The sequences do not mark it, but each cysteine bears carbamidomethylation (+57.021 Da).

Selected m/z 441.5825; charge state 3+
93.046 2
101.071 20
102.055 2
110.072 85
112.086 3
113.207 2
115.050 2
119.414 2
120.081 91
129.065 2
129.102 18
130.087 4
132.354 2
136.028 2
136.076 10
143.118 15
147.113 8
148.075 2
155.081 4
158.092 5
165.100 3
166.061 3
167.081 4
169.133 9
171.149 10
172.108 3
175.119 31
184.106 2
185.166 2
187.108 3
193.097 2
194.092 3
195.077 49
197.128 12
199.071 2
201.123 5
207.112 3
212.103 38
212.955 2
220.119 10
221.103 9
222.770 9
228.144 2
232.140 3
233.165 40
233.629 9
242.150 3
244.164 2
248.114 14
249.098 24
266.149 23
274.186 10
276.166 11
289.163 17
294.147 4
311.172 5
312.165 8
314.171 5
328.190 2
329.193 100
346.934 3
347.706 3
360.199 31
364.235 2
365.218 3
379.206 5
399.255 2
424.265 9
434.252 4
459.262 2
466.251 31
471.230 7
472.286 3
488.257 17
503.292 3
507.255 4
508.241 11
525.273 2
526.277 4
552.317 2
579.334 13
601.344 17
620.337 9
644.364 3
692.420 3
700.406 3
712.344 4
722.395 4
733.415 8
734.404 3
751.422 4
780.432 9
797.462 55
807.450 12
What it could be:
1. FIQHPVLQAGGR (confidence 0.99)
Monoisotopic mass: 1321.7255 Da; Intensity explained: 42%; Bonds covered: 8 of 11; Measured neutral mass: 1321.726 Da; Order not fixed by the main ion series: F1-H4
Fragment ions: immonium Q at 101.071 | immonium H at 110.072 | immonium R-NH3 at 112.086 | immonium F at 120.081 | y1-NH3 at 158.092 | y1 at 175.119 | y2 at 232.140 | a2 at 233.165 | y3 at 289.163 | b5++ at 312.165 | y4 at 360.199 | internal IQH at 379.206 | y5-NH3 at 471.230 | y5 at 488.257 | b4 at 526.277 | y6 at 601.344 | y7 at 700.406 | b6 at 722.395 | y8-NH3 at 780.432 | y8 at 797.462

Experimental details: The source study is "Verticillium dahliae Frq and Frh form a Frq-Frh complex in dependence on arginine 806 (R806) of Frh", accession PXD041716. Biological source: Verticillium dahliae JR2. The sample: strain: JR2; material: mycelium; medium: simulated xylem medium; time: 2 days; extract: GFP pull-down eluate. Proteolysis: trypsin. The spectra were recorded on Q Exactive HF. Fragment peaks have been charge-reduced to 1+ wherever their charge could be determined.